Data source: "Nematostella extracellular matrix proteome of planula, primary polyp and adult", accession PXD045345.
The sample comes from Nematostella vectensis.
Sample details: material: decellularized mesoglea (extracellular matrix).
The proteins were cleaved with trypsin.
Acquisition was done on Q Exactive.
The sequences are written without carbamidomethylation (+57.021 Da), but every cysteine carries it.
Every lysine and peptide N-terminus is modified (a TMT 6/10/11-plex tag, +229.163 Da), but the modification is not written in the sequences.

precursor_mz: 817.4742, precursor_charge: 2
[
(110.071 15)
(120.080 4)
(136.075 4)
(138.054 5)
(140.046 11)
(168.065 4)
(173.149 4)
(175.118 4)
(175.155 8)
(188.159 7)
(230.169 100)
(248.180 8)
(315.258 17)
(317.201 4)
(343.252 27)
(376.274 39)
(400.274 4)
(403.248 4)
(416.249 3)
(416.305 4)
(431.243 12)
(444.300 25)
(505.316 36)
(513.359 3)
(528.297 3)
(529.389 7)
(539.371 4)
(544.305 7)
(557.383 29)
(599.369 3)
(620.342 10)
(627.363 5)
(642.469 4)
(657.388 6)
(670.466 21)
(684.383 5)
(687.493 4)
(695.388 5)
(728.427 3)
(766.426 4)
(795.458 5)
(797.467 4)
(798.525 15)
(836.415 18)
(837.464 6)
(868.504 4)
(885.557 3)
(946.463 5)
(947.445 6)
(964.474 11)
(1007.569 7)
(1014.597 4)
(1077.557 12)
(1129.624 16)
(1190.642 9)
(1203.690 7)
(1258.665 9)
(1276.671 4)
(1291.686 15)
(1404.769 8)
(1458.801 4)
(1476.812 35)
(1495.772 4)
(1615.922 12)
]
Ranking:
1) LTLLQSEDEK [near certain, 99%]
Modified residues: only the fixed ones
Matched intensity: 64%
Protein: C-type lectin domain-containing protein (NEMVEDRAFT_v1g198924, A7RLP1)
Position in protein: 1032-1041
Organism: Nematostella vectensis
Neutral mass: 1632.934 Da
Residues whose order the peaks leave open: none
Fragment assignments: y1 376.274 | y2 505.316 | y3 620.342 | y5 836.415 | y6 964.474 | y7 1077.557 | y8 1190.642 | y9 1291.686 | b1 343.252 | b2 444.300 | b3 557.383 | b4 670.466 | b5 798.525 | b6 885.557 | b7 1014.597 | b8 1129.624 | b9 1258.665 | y6-18 946.463 | y6-17 947.445 | b3-18 539.371 | a1 315.258 | a2 416.305 | a3 529.389 | a4 642.469 | tag ion 230.169